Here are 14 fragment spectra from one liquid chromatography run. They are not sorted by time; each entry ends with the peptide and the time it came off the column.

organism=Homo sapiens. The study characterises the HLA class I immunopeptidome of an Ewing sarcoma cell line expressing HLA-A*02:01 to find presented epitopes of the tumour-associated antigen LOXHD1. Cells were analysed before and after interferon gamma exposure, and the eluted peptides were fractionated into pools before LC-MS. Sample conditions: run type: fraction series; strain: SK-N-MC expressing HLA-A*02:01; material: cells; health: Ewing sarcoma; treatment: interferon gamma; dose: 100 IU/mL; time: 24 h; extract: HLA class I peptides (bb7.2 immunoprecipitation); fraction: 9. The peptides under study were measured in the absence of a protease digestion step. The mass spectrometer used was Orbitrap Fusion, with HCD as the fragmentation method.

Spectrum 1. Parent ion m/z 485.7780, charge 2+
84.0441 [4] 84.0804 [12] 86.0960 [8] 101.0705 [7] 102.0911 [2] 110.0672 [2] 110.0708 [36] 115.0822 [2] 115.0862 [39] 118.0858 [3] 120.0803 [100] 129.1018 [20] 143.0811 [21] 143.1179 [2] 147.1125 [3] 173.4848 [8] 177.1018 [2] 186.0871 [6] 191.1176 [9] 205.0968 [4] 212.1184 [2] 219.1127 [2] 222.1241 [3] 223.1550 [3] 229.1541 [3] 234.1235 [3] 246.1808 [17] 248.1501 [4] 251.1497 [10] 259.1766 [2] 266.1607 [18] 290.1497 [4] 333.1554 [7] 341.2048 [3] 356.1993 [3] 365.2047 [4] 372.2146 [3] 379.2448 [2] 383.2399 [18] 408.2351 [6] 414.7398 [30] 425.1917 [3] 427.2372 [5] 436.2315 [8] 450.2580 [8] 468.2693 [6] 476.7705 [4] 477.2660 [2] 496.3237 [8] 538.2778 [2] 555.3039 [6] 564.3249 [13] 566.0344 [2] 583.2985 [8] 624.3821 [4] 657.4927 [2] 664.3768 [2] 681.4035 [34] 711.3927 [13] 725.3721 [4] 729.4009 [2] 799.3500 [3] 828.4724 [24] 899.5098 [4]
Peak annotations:
y1	118.09
y2	246.18
y3	383.24
y4	496.32
y5	624.38
y6	681.40
y6++	341.20
y7	828.47
y7++	414.74
y8	899.51
y8++	450.26
b2	143.08
b3	290.15
b7	725.37
b8++	427.24
y2-NH3	229.15
y6-NH3	664.38
a2	115.09
precursor-H2O++	476.77
precursor-NH3++	477.27
int. FG-CO	177.10
int. GQ	186.09
int. AF-CO	191.12
int. FG	205.10
int. AF	219.11
int. LH-CO	223.16
int. LH	251.15
int. HK	266.16
int. FGQ	333.16
int. LHK	379.24
int. GQLH	436.23
Imm-Q-NH3	84.04
Imm-K-NH3	84.08
Imm-L/I	86.10
Imm-Q	101.07
Imm-H	110.07
Imm-F	120.08
Best match: AAFGQLHKV
Posterior probability: 99%
Elution time: 34.0 minutes

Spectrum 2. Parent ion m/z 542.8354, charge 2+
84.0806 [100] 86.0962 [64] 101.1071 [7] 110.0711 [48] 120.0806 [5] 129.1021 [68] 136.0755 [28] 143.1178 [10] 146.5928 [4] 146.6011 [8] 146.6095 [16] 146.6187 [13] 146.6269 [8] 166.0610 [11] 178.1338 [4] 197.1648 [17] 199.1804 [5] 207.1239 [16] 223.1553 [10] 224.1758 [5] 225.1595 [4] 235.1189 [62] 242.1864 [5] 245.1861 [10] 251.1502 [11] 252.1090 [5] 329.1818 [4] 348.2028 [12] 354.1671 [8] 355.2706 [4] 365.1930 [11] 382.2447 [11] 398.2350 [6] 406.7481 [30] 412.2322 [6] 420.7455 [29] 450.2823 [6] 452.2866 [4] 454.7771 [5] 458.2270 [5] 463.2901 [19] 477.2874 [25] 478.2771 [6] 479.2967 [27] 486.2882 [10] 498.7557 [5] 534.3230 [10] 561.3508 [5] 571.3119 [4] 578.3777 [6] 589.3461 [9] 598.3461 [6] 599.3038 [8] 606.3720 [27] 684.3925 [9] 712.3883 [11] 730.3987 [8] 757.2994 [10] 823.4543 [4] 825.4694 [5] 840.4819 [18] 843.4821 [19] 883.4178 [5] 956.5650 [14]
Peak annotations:
y2	245.19
y3	382.24
y4	479.30
y6	730.40
y7	843.48
y8	956.57
b2	242.19
b3	355.27
b5	606.37
b7	840.48
b7++	420.75
b8++	477.29
b2-H2O	224.18
b2-NH3	225.16
b4-NH3	452.29
b5-NH3	589.35
b7-NH3	823.45
b7-NH3++	412.23
a1	101.11
a5	578.38
precursor-NH3++	534.32
int. PHI	348.20
int. LNH	365.19
int. LLNH	478.28
Imm-K-NH3	84.08
Imm-L/I	86.10
Imm-H	110.07
Best match: KLLNHPHII
Posterior probability: 99%
Elution time: 45.8 minutes

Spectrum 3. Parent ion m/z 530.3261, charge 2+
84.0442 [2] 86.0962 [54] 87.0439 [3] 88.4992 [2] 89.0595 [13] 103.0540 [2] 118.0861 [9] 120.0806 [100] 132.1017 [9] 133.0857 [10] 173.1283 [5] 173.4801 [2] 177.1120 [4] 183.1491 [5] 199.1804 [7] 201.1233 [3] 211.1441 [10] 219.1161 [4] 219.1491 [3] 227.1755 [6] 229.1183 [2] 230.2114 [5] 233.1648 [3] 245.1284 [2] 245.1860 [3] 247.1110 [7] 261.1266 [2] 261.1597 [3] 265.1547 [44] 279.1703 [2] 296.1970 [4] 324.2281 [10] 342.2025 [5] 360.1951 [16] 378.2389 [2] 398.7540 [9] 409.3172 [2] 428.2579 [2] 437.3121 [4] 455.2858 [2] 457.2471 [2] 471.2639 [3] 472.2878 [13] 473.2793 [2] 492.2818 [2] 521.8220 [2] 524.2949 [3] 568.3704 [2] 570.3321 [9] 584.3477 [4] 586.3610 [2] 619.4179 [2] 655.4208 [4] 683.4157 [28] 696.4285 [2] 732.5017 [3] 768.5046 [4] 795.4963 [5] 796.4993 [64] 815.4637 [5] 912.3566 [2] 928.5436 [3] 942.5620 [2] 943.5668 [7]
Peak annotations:
y1	118.09
y2	265.15
y4	492.28
b2	227.18
b3	342.20
b4	455.29
b5	568.37
b6	696.43
b7	795.50
b8	942.56
y7-H2O	815.46
y8-H2O	928.54
a2	199.18
int. LD-CO	201.12
int. LD	229.12
Imm-Q-NH3	84.04
Imm-L/I	86.10
Imm-F	120.08
Best match: ILDLIQVFV
Posterior probability: 99%
Elution time: 110.9 minutes

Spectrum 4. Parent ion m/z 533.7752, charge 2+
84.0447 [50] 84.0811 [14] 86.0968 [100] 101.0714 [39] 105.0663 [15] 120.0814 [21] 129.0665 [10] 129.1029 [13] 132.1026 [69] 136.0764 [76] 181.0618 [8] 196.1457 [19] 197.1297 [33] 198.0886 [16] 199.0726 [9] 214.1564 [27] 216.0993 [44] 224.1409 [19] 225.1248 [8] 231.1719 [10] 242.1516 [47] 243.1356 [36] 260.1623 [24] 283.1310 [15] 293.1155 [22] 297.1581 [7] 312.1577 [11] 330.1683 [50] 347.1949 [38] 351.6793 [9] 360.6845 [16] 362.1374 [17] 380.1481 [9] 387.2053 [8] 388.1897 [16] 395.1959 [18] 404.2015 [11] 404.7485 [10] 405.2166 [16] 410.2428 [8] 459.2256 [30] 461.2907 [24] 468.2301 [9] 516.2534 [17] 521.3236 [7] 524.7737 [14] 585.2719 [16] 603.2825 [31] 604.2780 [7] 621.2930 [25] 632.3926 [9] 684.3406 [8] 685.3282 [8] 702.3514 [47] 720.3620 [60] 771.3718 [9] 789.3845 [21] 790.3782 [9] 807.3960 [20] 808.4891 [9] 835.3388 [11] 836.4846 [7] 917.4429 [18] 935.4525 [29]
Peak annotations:
y1	132.10
y2	260.16
y3	347.19
b2	242.15
b3	405.22
b5	621.29
b6	720.36
b7	807.40
b8	935.45
y2-NH3	243.14
y3-NH3	330.17
b2-H2O	224.14
b2-NH3	225.12
b3-H2O	387.21
b3-NH3	388.19
b4-H2O	516.25
b5-H2O	603.28
b6-H2O	702.35
b7-H2O	789.38
b8-H2O	917.44
a1	101.07
a2	214.16
precursor-H2O++	524.77
int. SQ-H2O	198.09
int. SQ	216.10
int. YE	293.12
int. YES-H2O	362.14
int. YES	380.15
Imm-E-H2O	84.04
Imm-L/I	86.10
Imm-Y	136.08
Best match: QLYESVSQL
Posterior probability: 99%
Elution time: 69.9 minutes

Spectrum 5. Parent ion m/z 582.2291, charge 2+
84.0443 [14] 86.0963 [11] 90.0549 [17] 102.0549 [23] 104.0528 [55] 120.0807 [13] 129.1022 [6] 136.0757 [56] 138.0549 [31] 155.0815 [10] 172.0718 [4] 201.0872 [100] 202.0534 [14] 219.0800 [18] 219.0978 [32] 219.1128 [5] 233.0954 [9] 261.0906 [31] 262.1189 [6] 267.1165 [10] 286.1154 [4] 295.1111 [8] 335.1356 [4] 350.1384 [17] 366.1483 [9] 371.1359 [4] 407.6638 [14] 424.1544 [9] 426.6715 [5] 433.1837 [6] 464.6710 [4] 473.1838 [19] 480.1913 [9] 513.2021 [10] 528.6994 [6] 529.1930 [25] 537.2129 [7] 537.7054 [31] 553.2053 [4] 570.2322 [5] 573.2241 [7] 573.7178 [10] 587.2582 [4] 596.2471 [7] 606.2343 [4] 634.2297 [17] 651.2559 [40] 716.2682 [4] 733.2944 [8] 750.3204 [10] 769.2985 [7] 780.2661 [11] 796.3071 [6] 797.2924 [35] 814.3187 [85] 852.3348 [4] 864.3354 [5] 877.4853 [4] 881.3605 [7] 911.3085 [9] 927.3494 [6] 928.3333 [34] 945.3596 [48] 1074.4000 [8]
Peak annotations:
y1	90.05
y2	219.10
y3	350.14
y4	513.20
b2	219.08
b3	366.15
b4	480.19
b5	537.21
b6	651.26
b7	814.32
b8	945.36
b9	1074.40
y2-H2O	201.09
b2-CH4SO	155.08
b6-CH4SO	587.26
b6-NH3	634.23
b7-CH4SO	750.32
b7-H2O	796.31
b7-NH3	797.29
b8-CH4SO	881.36
b8-H2O	927.35
b8-NH3	928.33
precursor-H2O++	573.22
precursor-NH3++	573.72
int. NG	172.07
int. ME-CO	233.10
int. ME	261.09
int. FN	262.12
int. M[+15.9949]F-CO	267.12
int. NGN	286.12
int. M[+15.9949]F	295.11
int. GNY	335.14
int. YME	424.15
int. FNGN	433.18
Imm-E-H2O	84.04
Imm-E	102.05
Imm-M	104.05
Imm-F	120.08
Imm-Y	136.08
Best match: AM[+15.9949]FNGNYMEA
Posterior probability: 99%
Elution time: 58.6 minutes

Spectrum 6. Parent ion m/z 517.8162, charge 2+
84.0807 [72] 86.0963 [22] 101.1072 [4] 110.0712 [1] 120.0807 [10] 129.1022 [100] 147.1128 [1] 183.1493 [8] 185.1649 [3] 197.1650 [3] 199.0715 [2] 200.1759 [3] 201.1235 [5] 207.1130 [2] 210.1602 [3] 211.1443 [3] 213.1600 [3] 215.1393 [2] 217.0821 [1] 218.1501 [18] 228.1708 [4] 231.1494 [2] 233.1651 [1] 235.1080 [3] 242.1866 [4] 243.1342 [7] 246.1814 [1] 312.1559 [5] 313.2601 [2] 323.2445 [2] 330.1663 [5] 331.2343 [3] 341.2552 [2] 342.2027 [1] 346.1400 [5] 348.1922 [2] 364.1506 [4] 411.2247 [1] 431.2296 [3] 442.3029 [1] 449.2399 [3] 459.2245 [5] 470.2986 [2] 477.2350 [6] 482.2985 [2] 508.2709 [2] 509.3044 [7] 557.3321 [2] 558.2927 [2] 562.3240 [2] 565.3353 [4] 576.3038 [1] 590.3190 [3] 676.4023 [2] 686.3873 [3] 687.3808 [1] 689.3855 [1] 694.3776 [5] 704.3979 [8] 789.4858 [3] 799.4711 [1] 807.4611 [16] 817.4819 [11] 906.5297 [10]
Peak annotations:
y2	218.15
y3	331.23
y5	565.34
y6	694.38
y7	807.46
y8	906.53
b2	228.17
b3	341.26
b4	470.30
b5	557.33
b6	704.40
b7	817.48
y2-NH3	201.12
b2-H2O	210.16
b2-NH3	211.14
b3-H2O	323.24
b6-H2O	686.39
b7-H2O	799.47
a1	101.11
a2	200.18
a3	313.26
a4	442.30
a6	676.40
a7	789.49
precursor-NH3++	509.30
int. IES-H2O	312.16
int. IES	330.17
int. VIE	342.20
int. ESF-H2O	346.14
int. SFI	348.19
int. ESF	364.15
int. IESF	477.24
Imm-K-NH3	84.08
Imm-L/I	86.10
Imm-F	120.08
Best match: KVIESFIKA
Posterior probability: 99%
Elution time: 48.3 minutes

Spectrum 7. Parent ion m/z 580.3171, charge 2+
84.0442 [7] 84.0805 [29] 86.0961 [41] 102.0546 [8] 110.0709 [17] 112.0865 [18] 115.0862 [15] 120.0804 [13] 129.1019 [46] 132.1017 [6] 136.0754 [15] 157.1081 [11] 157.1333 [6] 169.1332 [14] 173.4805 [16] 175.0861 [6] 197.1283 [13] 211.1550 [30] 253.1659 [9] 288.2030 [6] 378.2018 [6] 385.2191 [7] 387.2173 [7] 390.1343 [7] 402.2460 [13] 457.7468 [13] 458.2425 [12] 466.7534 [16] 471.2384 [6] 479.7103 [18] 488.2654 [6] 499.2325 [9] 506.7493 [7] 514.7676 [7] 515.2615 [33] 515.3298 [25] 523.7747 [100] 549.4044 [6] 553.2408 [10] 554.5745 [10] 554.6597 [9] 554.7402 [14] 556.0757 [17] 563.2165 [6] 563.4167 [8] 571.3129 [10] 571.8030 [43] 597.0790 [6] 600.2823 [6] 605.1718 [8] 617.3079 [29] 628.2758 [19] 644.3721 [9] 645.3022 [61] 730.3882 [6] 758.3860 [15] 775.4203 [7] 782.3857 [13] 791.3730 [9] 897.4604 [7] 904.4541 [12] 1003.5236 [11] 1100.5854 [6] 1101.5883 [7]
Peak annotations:
y1	132.10
y3	402.25
y4	515.33
y5	644.37
y7	904.45
y8	1003.52
b3	387.22
b5	645.30
b6	758.39
b7++	457.75
b8++	514.77
y3-NH3	385.22
y6-H2O++	378.20
b4-NH3	499.23
b5-NH3	628.28
b7-NH3	897.46
a5	617.31
a6	730.39
precursor-H2O++	571.31
precursor-NH3++	571.80
int. MEE	390.13
Imm-E-H2O	84.04
Imm-L/I	86.10
Imm-E	102.05
Imm-R-NH3	112.09
Best match: RVMEEIRNL
Posterior probability: 99%
Elution time: 50.0 minutes

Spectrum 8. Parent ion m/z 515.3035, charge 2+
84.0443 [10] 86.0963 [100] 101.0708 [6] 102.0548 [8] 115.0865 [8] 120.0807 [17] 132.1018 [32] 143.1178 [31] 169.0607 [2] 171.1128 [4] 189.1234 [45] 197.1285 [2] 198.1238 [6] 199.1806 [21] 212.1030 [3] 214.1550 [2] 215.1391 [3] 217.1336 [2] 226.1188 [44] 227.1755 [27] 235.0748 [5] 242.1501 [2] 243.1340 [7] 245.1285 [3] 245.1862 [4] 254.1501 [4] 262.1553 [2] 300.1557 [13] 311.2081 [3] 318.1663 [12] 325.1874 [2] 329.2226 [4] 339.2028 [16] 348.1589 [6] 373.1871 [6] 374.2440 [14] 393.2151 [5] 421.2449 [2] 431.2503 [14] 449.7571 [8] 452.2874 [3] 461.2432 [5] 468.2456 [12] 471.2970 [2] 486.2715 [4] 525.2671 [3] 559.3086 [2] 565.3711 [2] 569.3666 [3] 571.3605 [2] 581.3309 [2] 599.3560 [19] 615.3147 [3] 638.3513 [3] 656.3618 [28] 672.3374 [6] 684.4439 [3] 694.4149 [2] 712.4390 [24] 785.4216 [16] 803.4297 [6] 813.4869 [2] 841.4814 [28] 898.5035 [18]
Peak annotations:
y1	132.10
y2	189.12
y3	318.17
y4	431.25
y5	559.31
y6	656.36
y7	803.43
b2	227.18
b3	374.24
b4	471.30
b5	599.36
b6	712.44
b7	841.48
b8	898.50
y2-H2O	171.11
y3-H2O	300.16
y6-H2O	638.35
y7-H2O	785.42
a2	199.18
a5	571.36
a6	684.44
a7	813.49
int. PQ-CO	198.12
int. QI-CO	214.16
int. IE-CO	215.14
int. FP-CO	217.13
int. PQ	226.12
int. QI	242.15
int. IE	243.13
int. FP	245.13
int. PQI	339.20
int. FPQ	373.19
int. PQIE	468.25
int. LFPQ	486.27
int. PQIEG	525.27
Imm-E-H2O	84.04
Imm-L/I	86.10
Imm-Q	101.07
Imm-E	102.05
Imm-F	120.08
Best match: LLFPQIEGI
Posterior probability: 99%
Elution time: 108.9 minutes

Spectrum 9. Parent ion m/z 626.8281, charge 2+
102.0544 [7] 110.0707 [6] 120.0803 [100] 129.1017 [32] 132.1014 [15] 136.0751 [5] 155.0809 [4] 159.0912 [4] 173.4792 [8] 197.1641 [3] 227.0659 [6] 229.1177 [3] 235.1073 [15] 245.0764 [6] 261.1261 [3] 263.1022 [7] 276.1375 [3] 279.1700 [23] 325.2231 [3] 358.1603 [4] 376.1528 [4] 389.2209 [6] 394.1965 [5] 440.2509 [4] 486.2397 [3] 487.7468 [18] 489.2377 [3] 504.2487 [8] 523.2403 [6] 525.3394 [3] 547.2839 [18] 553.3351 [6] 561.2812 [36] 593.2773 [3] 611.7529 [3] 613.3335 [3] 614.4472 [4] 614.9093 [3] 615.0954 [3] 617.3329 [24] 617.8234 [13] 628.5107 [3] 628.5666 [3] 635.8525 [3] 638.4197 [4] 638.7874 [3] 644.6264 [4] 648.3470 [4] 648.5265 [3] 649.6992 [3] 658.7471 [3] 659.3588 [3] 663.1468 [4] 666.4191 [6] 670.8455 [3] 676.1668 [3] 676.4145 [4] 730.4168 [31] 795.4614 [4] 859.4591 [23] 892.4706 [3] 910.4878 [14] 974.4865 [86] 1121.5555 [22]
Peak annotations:
y1	132.10
y2	279.17
y3	394.20
y4	523.24
b2	276.14
b3	389.22
b4	504.25
b5	617.33
b6	730.42
b7	859.46
b8	974.49
b8++	487.75
b9	1121.56
b9++	561.28
b3-CH4SO	325.22
b4-CH4SO	440.25
b4-H2O	486.24
b5-CH4SO	553.34
b6-CH4SO	666.42
b7-CH4SO	795.46
b8-CH4SO	910.49
precursor-H2O++	617.82
int. ED-H2O	227.07
int. LD	229.12
int. DF-CO	235.11
int. ED	245.08
int. M[+15.9949]L	261.13
int. DF	263.10
int. LED	358.16
int. M[+15.9949]LD	376.15
int. M[+15.9949]LDL	489.24
Imm-E	102.05
Imm-F	120.08
Best match: KM[+15.9949]LDLLEDFL
Posterior probability: 99%
Elution time: 103.6 minutes

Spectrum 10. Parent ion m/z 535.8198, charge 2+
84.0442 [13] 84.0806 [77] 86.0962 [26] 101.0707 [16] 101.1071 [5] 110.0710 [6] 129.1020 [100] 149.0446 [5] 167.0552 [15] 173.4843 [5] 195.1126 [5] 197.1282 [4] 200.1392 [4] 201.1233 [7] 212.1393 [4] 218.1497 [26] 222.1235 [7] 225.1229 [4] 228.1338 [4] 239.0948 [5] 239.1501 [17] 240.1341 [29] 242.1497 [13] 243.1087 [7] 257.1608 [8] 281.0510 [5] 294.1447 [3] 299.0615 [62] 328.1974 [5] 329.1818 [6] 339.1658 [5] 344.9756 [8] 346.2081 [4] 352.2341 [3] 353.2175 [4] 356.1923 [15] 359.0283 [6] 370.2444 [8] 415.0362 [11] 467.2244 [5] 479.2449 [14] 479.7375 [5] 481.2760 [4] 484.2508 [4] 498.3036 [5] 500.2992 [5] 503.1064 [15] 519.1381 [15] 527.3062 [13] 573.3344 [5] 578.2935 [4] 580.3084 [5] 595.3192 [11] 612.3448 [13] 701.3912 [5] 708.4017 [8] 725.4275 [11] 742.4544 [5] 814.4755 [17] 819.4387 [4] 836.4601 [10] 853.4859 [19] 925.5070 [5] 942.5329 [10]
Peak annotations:
y2	218.15
y3	346.21
y5	573.33
y6	701.39
y7	814.48
y8	942.53
b2	257.16
b3	370.24
b4	498.30
b5	612.34
b6	725.43
b7	853.49
y2-H2O	200.14
y2-NH3	201.12
y3-H2O	328.20
y3-NH3	329.18
y8-NH3	925.51
b2-H2O	239.15
b2-NH3	240.13
b3-H2O	352.23
b3-NH3	353.22
b4-NH3	481.28
b5-NH3	595.32
b6-NH3	708.40
b7-NH3	836.46
a1	101.11
precursor-NH3++	527.31
int. IQN	356.19
int. QIQN	484.25
Imm-Q-NH3	84.04
Imm-K-NH3	84.08
Imm-L/I	86.10
Imm-Q	101.07
Best match: KQIQNLQKA
Posterior probability: 99%
Elution time: 21.4 minutes

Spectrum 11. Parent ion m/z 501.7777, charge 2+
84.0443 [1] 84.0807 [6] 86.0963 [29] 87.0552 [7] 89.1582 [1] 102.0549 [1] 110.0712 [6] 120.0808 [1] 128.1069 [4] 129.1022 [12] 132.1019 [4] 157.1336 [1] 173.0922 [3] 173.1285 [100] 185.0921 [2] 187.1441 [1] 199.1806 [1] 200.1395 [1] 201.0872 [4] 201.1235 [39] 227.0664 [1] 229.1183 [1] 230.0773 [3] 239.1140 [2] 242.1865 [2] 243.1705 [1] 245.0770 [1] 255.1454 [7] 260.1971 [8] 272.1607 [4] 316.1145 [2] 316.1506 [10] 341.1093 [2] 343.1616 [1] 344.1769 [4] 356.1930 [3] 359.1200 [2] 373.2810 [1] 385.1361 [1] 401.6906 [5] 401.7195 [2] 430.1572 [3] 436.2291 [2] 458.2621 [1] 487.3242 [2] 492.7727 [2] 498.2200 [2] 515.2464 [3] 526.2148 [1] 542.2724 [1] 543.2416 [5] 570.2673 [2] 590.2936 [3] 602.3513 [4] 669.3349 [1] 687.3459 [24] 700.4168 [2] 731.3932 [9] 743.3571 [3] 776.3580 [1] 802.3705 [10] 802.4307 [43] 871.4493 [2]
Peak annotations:
y1	132.10
y2	260.20
y3	373.28
y4	487.32
y5	602.35
y6	731.39
y7	802.43
y7++	401.72
y8++	458.26
b2	201.12
b3	272.16
b7	743.36
b8	871.45
b8++	436.23
y2-H2O	242.19
y2-NH3	243.17
b5-H2O	498.22
a2	173.13
precursor-H2O++	492.77
int. AE-CO	173.09
int. AE	201.09
int. ED-H2O	227.07
int. DN	230.08
int. ED	245.08
int. AED	316.11
int. EDN-H2O	341.11
int. DNL	343.16
int. EDN	359.12
int. AEDN	430.16
Imm-E-H2O	84.04
Imm-K-NH3	84.08
Imm-L/I	86.10
Imm-N	87.06
Imm-E	102.05
Best match: SLAEDNLKL
Posterior probability: 99%
Elution time: 56.6 minutes

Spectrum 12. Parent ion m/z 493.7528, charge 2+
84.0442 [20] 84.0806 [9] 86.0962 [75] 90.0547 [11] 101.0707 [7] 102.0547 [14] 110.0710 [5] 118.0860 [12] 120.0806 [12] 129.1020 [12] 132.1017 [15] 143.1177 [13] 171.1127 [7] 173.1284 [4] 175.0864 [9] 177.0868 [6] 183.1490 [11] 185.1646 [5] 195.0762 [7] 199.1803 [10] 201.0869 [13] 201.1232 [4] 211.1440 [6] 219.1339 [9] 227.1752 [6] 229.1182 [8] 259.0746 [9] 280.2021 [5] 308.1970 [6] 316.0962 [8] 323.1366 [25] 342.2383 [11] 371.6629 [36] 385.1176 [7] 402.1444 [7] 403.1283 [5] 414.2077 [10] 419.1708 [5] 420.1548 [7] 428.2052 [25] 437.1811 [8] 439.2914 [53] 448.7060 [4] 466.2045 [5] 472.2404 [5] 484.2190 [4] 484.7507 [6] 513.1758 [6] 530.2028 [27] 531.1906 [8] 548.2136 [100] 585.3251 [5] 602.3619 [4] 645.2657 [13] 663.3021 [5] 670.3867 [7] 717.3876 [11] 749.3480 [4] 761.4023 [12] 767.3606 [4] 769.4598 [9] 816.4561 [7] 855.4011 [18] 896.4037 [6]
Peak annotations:
y1	132.10
y3	342.24
y4	439.29
b4	420.15
b5	548.21
b6	645.27
b8	855.40
y2-H2O	227.18
b2-NH3	259.07
b3-NH3	316.10
b4-H2O	402.14
b4-NH3	403.13
b5-H2O	530.20
b5-NH3	531.19
a1	101.07
precursor-H2O++	484.75
int. PL-CO	183.15
int. PL	211.14
int. PPL	308.20
Imm-Q-NH3	84.04
Imm-L/I	86.10
Best match: QM[+15.9949]GSQPPLL
Posterior probability: 99%
Elution time: 60.4 minutes

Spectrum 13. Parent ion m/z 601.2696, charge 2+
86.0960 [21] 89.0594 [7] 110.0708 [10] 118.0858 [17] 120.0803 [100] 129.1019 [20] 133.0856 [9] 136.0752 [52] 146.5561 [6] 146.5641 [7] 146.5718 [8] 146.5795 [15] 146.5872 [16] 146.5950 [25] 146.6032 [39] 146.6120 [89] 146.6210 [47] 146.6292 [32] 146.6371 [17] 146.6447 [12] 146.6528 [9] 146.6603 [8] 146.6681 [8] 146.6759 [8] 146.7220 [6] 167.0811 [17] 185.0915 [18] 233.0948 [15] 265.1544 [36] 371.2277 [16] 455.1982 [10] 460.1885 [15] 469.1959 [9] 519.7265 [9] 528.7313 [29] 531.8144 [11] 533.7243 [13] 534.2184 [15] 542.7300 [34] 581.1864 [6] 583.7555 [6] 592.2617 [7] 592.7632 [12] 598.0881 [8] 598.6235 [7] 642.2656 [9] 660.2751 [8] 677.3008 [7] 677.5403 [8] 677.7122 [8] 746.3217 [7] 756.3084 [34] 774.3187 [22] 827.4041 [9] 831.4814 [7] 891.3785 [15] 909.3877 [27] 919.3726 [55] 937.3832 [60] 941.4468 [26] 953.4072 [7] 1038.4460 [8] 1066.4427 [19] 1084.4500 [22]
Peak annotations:
y1	118.09
y2	265.15
y6	827.40
y7	941.45
b5	660.28
b6	774.32
b7	937.38
b7++	469.20
b8	1084.45
b8++	542.73
b5-H2O	642.27
b6-H2O	756.31
b7-H2O	919.37
b7-H2O++	460.19
b8-H2O	1066.44
b8-H2O++	533.72
b8-NH3++	534.22
a2	233.09
a6	746.32
a7	909.39
precursor-H2O++	592.26
Imm-F	120.08
Imm-Y	136.08
Best match: EMNERNYFV
Posterior probability: 99%
Elution time: 54.8 minutes

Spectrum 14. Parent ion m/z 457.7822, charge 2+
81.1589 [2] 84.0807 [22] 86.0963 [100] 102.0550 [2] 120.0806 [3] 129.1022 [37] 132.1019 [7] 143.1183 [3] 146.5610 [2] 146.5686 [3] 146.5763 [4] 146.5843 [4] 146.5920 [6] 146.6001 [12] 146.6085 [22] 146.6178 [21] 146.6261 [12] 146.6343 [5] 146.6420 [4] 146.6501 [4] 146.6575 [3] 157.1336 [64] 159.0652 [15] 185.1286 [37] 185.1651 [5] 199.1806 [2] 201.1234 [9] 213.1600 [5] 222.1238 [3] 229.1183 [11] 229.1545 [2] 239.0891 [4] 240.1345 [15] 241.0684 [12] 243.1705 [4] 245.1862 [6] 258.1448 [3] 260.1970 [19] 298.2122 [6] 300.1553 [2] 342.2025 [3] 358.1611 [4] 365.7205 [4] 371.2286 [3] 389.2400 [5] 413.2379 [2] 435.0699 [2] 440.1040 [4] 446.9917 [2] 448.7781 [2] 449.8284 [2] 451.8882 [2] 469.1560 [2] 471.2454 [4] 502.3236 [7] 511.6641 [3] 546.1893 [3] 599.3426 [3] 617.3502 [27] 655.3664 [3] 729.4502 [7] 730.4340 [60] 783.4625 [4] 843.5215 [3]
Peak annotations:
y1	132.10
y2	260.20
y3	389.24
y4	502.32
y5	617.35
y6	730.43
y6++	365.72
y7	843.52
b2	185.13
b3	298.21
b4	413.24
b6	655.37
b7	783.46
y2-NH3	243.17
y3-H2O	371.23
y5-H2O	599.34
a2	157.13
precursor-H2O++	448.78
int. LD-CO	201.12
int. LD	229.12
int. EK-H2O	240.13
int. EK	258.14
int. LLD	342.20
int. DLE	358.16
int. LDLE	471.25
Imm-K-NH3	84.08
Imm-L/I	86.10
Imm-E	102.06
Best match: ALLDLEKL
Posterior probability: 99%
Elution time: 80.4 minutes